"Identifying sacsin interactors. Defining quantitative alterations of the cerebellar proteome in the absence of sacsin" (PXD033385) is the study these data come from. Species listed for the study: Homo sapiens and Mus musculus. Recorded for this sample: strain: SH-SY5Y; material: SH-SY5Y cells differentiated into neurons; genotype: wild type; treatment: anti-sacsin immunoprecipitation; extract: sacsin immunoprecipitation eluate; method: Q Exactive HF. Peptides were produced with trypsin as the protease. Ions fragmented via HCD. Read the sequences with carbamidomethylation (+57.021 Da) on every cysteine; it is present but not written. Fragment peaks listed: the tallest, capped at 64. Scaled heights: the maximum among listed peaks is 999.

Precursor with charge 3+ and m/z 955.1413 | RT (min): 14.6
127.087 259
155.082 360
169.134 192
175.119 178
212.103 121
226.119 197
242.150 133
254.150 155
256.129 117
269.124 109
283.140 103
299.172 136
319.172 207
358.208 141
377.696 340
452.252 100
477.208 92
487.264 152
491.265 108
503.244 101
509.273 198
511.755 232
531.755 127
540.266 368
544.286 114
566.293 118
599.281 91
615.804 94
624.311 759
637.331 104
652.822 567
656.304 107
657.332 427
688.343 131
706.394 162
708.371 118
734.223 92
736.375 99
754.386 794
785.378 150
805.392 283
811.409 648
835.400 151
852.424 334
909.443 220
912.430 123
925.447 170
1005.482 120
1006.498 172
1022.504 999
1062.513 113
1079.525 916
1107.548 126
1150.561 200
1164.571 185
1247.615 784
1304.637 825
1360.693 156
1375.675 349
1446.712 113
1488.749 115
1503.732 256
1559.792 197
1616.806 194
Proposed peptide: unidentified